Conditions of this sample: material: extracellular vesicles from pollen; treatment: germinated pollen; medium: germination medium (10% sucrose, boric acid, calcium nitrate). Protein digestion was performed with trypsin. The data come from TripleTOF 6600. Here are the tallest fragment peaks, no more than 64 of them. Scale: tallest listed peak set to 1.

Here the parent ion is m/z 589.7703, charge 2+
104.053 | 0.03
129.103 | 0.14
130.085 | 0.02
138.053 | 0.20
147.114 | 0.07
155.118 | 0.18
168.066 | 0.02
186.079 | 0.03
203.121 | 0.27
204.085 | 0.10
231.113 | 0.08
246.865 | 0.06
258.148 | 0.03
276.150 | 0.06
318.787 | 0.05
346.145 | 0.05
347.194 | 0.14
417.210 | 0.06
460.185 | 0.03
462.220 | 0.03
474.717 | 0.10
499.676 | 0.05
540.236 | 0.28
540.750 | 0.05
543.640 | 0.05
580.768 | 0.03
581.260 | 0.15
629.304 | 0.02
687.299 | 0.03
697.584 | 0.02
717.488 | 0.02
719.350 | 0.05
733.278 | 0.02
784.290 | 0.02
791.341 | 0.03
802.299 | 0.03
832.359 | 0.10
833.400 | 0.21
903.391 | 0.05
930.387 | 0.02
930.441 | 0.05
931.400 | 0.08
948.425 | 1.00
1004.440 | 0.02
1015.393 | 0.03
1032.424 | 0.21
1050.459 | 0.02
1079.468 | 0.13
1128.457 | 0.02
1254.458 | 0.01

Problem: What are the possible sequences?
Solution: VMDNKEDAEK
Confidence in the match: 99%

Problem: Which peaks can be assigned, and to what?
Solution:
948.425	y8
540.236	y9^2
203.121	a2
833.400	y7
1032.424	b9
581.260	precursor-17^2
129.103	y1-18
347.194	y3
1079.468	y9
474.717	y8^2
832.359	b7
231.113	b2
931.400	y8-17
147.114	y1
276.150	y2
417.210	y7^2
346.145	b3
719.350	y6
903.391	b8
104.053	immonium M
258.148	y2-18
460.185	b4
462.220	y4
580.768	precursor-18^2
1015.393	b9-17
130.085	y1-17
1004.440	a9